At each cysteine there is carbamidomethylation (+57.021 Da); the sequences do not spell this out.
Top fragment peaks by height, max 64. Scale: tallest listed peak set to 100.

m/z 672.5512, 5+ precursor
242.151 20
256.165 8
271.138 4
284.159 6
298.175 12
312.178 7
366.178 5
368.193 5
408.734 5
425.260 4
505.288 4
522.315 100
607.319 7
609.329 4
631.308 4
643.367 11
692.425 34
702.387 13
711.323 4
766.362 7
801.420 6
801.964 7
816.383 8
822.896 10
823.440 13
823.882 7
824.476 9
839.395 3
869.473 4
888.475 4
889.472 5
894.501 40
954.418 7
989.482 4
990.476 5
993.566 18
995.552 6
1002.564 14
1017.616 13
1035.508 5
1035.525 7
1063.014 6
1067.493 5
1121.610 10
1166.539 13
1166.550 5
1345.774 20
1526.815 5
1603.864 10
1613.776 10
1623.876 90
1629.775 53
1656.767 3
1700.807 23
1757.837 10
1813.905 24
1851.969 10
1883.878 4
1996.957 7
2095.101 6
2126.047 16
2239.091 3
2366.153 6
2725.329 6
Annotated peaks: no assignments
Plausible peptides: unassigned
Observed mass: 3357.720 Da

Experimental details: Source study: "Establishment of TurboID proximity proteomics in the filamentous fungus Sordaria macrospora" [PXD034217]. The sample was obtained from Sordaria macrospora. Conditions of this sample: material: mycelium; medium: Sordaria Westergaard's medium with 50 nM biotin and 40 mg/L arginine; time: 4 days growth; treatment: biotin boost 10 µM, 30 min; extract: biotin affinity purification (Strep-Tactin). Protease for the digest: trypsin. Source instrument: Q Exactive HF. Note that fragments of known charge are reported as if singly charged.